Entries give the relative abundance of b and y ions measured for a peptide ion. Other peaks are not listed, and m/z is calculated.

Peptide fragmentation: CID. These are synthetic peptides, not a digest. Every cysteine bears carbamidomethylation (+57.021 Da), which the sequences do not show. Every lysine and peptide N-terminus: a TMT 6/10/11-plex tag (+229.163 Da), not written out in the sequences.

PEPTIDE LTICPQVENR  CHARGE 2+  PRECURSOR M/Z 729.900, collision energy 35
289.162	35	y2
323.169	2	y5^2+
343.254	32	b1
418.204	6	y3
444.302	30	b2
517.273	3	y4
557.386	33	b3
558.777	7	y9^2+
645.331	2	y5
717.417	61	b4
742.384	38	y6
902.415	56	y7
942.528	20	b6
1015.499	34	y8
1041.596	25	b7
1116.547	100	y9
1170.639	67	b8
1284.682	19	b9

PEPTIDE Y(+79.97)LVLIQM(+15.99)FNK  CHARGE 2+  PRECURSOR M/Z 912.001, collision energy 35
376.276	33	y1
473.200	23	b1
490.319	10	y2
586.284	23	b2
637.387	20	y3
685.352	62	b3
784.422	15	y4
798.436	100	b4
1025.565	34	y6
1039.579	31	b6
1138.649	37	y7
1186.615	8	b7
1237.718	9	y8
1333.683	9	b8
1350.802	12	y9
1447.726	8	b9

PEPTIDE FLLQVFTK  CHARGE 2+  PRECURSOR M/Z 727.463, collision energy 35
376.276	40	y1
377.239	62	b1
477.323	42	y2
490.323	81	b2
603.407	86	b3
624.392	100	y3
723.460	7	y4
731.465	47	b4
830.534	66	b5
851.519	68	y5
964.603	65	y6
977.602	24	b6
1077.687	43	y7
1078.650	32	b7

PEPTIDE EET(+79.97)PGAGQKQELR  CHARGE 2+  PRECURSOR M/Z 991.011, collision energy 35
288.203	1	y2
359.213	4	b1
488.255	7	b2
545.304	3	y4
608.354	1	y9^2+
656.880	7	y10^2+
669.269	3	b3
718.863	2	b9^2+
747.387	1	y11^2+
823.344	2	b5
847.414	1	b11^2+
894.381	7	b6
902.562	4	y5
903.956	2	b12^2+
951.402	46	b7
1030.621	1	y6
1079.461	1	b8
1087.642	9	y7
1158.679	4	y8
1215.701	1	y9
1312.753	100	y10
1693.820	2	b11
1806.904	2	b12

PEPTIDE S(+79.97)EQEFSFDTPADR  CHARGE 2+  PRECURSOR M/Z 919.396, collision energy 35
290.146	3	y2
397.169	4	b1
458.236	22	y4
526.211	5	b2
528.243	2	y9^2+
559.283	100	y5
592.765	2	y10^2+
654.270	4	b3
656.794	5	y11^2+
674.310	13	y6
721.315	1	y12^2+
783.312	14	b4
821.379	30	y7
908.411	7	y8
930.381	7	b5
1017.413	3	b6
1055.479	20	y9
1164.481	4	b7
1184.522	10	y10
1279.508	70	b8
1312.580	8	y11
1380.556	4	b9
1441.623	8	y12
1548.646	2	b11
1663.673	12	b12

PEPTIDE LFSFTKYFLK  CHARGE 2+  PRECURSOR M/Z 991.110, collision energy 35
343.254	29	b1
376.276	63	y1
489.360	39	y2
490.323	39	b2
577.355	32	b3
578.878	15	y5^2+
591.868	11	b6^2+
629.402	15	y6^2+
636.428	49	y3
673.400	20	b7^2+
702.936	21	y7^2+
724.423	24	b4
746.452	66	y8^2+
746.934	22	b8^2+
799.492	71	y4
803.476	38	b9^2+
819.987	89	y9^2+
825.471	19	b5
1156.749	34	y5
1182.729	54	b6
1257.797	56	y6
1345.792	54	b7
1404.865	36	y7
1491.898	78	y8
1492.860	100	b8
1605.944	83	b9
1638.966	70	y9

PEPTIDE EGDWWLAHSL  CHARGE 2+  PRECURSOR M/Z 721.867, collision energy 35
356.193	11	y3
359.213	3	b1
427.230	5	y4
456.740	1	y7^2+
531.261	27	b3
540.314	4	y5
612.804	60	b8^2+
656.320	100	b9^2+
903.420	15	b5
912.473	10	y7
1016.504	24	b6
1084.521	5	y9
1087.541	63	b7
1224.600	1	b8

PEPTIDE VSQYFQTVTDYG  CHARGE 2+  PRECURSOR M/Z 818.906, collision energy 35
239.103	7	y2
329.239	7	b1
354.130	4	y3
455.177	36	y4
544.329	9	b3
554.246	7	y5
655.293	16	y6
707.393	20	b4
783.352	13	y7
854.461	24	b5
930.420	9	y8
982.520	36	b6
1083.567	16	b7
1093.484	7	y9
1182.636	100	b8
1283.683	11	b9
1308.574	4	y11
1398.710	31	b10

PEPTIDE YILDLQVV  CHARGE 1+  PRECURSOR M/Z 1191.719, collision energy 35
393.234	6	b1
506.318	11	b2
619.402	12	b3
734.429	78	b4
847.513	39	b5
975.571	98	b6
1074.640	100	b7